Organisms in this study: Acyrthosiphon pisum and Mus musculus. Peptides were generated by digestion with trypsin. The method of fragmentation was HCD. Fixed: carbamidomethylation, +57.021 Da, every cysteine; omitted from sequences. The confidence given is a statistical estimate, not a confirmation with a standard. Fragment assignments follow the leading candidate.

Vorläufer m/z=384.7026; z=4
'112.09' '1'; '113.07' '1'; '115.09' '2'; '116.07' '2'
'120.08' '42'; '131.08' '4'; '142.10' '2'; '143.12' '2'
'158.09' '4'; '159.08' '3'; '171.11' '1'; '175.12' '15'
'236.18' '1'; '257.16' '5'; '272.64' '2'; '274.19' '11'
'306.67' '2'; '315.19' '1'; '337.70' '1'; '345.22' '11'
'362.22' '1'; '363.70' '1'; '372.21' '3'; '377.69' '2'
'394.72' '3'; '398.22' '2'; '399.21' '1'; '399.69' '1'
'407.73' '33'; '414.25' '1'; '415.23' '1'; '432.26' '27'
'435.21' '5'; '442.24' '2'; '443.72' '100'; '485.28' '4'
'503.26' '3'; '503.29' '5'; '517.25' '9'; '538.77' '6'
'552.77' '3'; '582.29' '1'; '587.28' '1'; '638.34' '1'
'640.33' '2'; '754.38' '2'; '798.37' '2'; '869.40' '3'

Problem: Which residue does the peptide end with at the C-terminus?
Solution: Residue: arginine (R).

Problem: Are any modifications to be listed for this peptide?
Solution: No reportable modification.

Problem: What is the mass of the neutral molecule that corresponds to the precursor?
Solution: M = (m/z − 1.00728) × 4 = 1534.781 Da.

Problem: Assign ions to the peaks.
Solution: immonium R-NH3 = 112.09, immonium F = 120.08, int. AS-CO = 131.08, int. AV-CO = 143.12, y1-NH3 = 158.09, int. AS = 159.08, int. AV = 171.11, y1 = 175.12, y2-NH3 = 257.16, b4(2+) = 272.64, y2 = 274.19, y3 = 345.22, b6-NH3(2+) = 377.69, y4-H2O = 414.25, y4-NH3 = 415.23, y4 = 432.26, b7-NH3(2+) = 435.21, b7(2+) = 443.72, y5-H2O = 485.28, y5 = 503.29, b8(2+) = 517.25, b9(2+) = 552.77, b10-H2O(2+) = 587.28, b5-NH3 = 640.33, b6-NH3 = 754.38, b7-NH3 = 869.40

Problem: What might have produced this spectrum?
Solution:
1. ACRRLNDFASAVR (high)

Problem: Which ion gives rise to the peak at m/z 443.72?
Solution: m/z 443.72 is identified as b7(2+), representing the first 7 residues (ACRRLND), charge 2+.

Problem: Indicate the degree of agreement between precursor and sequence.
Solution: The calculated m/z equals 384.7019; accordingly, the error equals +1.7 ppm.

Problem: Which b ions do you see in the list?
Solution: b4, b7, b8 and b9.